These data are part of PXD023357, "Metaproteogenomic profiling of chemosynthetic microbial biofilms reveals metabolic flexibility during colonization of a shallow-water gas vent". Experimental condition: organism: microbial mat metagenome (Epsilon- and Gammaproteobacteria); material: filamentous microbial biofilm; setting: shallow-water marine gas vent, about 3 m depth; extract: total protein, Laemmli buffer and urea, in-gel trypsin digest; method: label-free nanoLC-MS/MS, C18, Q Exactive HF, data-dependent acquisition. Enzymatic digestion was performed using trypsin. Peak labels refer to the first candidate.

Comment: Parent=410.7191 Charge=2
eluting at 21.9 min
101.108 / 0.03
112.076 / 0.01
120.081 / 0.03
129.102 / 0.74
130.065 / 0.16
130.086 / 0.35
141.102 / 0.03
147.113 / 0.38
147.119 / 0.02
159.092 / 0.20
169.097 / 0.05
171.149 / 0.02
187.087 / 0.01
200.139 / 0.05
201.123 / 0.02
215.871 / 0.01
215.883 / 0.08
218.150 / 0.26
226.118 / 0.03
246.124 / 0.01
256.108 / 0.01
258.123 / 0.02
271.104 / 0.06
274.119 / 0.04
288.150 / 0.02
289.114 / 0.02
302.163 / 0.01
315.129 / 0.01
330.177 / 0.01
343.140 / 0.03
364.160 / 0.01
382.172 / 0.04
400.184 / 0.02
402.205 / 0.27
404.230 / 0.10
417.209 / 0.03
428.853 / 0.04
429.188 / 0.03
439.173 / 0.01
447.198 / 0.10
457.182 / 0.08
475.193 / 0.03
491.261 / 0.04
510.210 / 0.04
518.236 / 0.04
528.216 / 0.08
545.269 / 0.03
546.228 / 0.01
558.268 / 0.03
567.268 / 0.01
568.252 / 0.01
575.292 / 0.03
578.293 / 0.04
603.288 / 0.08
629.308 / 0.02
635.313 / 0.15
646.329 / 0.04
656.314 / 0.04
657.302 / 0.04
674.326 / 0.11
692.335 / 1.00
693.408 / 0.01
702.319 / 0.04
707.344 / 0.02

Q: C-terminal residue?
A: Lysine [K].

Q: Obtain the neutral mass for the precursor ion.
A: 819.424 Da, found by subtracting 1.00728 from the m/z and multiplying the difference by 2.

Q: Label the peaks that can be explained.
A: y1 at 147.113; y2 at 218.150; y3 at 404.230; y4 at 491.261; y6 at 635.313; y7 at 692.335; b4 at 330.177; b5 at 417.209; b6 at 603.288; b7 at 674.326; y1-H2O at 129.102; y1-NH3 at 130.086; y2-H2O at 200.139; y2-NH3 at 201.123; b2-NH3 at 169.097; b5-NH3 at 400.184; b7-H2O at 656.314; b7-NH3 at 657.302; a1 at 101.108; a6 at 575.292; a7 at 646.329; prec-NH3^2+ at 402.205; int SW-CO at 246.124; int SW-H2O at 256.108; int WA at 258.123; int SW at 274.119; int GSGS at 289.114; immonium W at 159.092

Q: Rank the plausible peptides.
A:
* KGSGSWAK | 0.98

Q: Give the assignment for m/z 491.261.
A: m/z 491.261 is y4: the last 4 residues (SWAK), charge 1+.

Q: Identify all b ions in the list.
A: b4, b5, b6 and b7.